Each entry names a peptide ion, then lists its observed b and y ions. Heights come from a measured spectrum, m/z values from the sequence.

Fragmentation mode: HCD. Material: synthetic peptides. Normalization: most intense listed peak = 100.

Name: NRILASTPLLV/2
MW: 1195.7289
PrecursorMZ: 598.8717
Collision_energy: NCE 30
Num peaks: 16
118.086 5 y(1)
231.170 33 y(2)
271.151 2 b(2)
378.722 6 b(7)(2+)
384.235 1 b(3)
427.248 15 b(8)(2+)
441.307 15 y(4)
483.790 6 b(9)(2+)
497.319 6 b(4)
540.332 2 b(10)(2+)
568.357 8 b(5)
655.389 6 b(6)
756.436 57 b(7)
853.489 1 b(8)
966.573 100 b(9)
1079.657 9 b(10)

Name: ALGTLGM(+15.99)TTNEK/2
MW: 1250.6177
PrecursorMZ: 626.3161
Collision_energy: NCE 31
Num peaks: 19
147.113 10 y(1)
185.128 42 b(2)
242.150 15 b(3)
276.155 4 y(2)
343.198 20 b(4)
390.198 12 y(3)
455.221 13 y(8)(2+)
456.282 2 b(5)
491.246 10 y(4)
505.745 4 y(9)(2+)
534.255 5 y(10)(2+)
590.798 4 y(11)(2+)
592.294 19 y(5)
739.329 12 y(6)
796.351 100 y(7)
909.435 43 y(8)
976.477 4 b(10)
1010.482 11 y(9)
1067.504 64 y(10)

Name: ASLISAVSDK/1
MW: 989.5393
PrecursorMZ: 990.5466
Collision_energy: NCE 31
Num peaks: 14
147.113 21 y(1)
159.076 7 b(2)
262.140 44 y(2)
272.160 34 b(3)
349.172 75 y(3)
385.245 31 b(4)
448.240 53 y(4)
472.277 21 b(5)
519.277 53 y(5)
543.314 51 b(6)
606.309 100 y(6)
642.382 18 b(7)
719.393 19 y(7)
832.477 16 y(8)

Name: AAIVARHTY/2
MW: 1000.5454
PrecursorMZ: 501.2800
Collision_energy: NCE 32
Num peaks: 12
143.081 100 b(2)
182.081 51 y(1)
256.166 94 b(3)
283.129 46 y(2)
324.167 9 y(5)(2+)
355.234 10 b(4)
360.219 11 b(7)(2+)
373.701 32 y(6)(2+)
410.743 9 b(8)(2+)
420.188 46 y(3)
430.243 33 y(7)(2+)
465.761 15 y(8)(2+)

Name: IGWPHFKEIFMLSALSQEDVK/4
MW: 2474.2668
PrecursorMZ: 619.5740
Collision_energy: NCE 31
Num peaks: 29
147.113 15 y(1)
171.113 7 b(2)
246.181 24 y(2)
353.174 6 y(6)(2+)
357.192 8 b(3)
361.208 7 y(3)
409.716 4 y(7)(2+)
454.245 3 b(4)
490.251 15 y(4)
498.259 1 b(8)(2+)
545.293 1 y(10)(2+)
554.801 2 b(9)(2+)
591.304 5 b(5)
610.813 4 y(11)(2+)
618.309 24 y(5)
628.335 10 b(10)(2+)
693.855 18 b(11)(2+)
705.341 100 y(6)
738.372 9 b(6)
750.397 7 b(12)(2+)
793.913 6 b(13)(2+)
818.425 35 y(7)
829.432 10 b(14)(2+)
866.467 1 b(7)
889.463 15 y(8)
976.495 20 y(9)
995.510 4 b(8)
1108.594 5 b(9)
1255.662 2 b(10)

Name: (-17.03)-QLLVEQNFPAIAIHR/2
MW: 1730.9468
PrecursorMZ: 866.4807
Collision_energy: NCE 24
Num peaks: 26
175.119 15 y(1)
312.178 31 y(2)
338.207 28 b(3)
425.262 20 y(3)
437.276 42 b(4)
496.299 43 y(4)
519.796 1 y(9)(2+)
566.318 23 b(5)
583.825 13 y(10)(2+)
609.383 8 y(5)
648.346 26 y(11)(2+)
680.420 4 y(6)
694.377 6 b(6)
697.881 20 y(12)(2+)
754.423 11 y(13)(2+)
777.473 100 y(7)
808.420 22 b(7)
924.541 29 y(8)
955.488 56 b(8)
1038.584 31 y(9)
1166.643 20 y(10)
1236.662 2 b(11)
1295.686 19 y(11)
1307.699 2 b(12)
1394.754 1 y(12)
1557.842 4 b(14)